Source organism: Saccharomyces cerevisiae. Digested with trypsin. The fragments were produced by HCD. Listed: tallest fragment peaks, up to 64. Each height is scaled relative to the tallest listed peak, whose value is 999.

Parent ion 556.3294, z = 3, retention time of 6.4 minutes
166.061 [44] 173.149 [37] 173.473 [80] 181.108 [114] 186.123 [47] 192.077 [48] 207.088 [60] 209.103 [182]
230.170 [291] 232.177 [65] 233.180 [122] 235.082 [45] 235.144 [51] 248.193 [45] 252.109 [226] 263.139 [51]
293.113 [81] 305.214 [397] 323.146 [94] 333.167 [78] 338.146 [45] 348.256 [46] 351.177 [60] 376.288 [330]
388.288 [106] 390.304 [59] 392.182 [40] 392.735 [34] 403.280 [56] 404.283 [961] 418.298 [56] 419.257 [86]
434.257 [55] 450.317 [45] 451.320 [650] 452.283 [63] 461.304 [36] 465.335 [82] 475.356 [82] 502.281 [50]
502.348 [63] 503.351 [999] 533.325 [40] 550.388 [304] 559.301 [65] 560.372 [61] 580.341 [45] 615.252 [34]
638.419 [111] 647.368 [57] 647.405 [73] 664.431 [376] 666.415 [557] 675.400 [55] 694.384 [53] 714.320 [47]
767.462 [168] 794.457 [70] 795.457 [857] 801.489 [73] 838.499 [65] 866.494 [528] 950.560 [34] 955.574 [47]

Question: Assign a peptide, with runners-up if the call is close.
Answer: [iTRAQ8plex]-VVYEAHNVK[iTRAQ8plex], almost certain, 99%

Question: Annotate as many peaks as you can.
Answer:
451.320: y1
550.388: y2
664.431: y3
801.489: y4
404.283: b1
503.351: b2
666.415: b3
795.457: b4
866.494: b5
502.281: b6²⁺
559.301: b7²⁺
647.405: y3-NH3
392.735: y4-NH3²⁺
376.288: a1
475.356: a2
638.419: a3
767.462: a4
838.499: a5
181.108: internal-AH-CO
209.103: internal-AH
235.144: internal-VY-CO
252.109: internal-HN
263.139: internal-VY
293.113: internal-YE
323.146: internal-AHN
338.146: internal-EAH
351.177: internal-HNV
392.182: internal-VYE
305.214: whole tag

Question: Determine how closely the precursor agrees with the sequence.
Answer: Theory gives m/z 556.3294; the error is then 0.0 ppm.

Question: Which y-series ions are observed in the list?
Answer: y1, y2, y3 and y4.

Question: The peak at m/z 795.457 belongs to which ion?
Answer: The ion observed at m/z 795.457 is b4. It represents the first 4 residues (VVYE), charge 1+.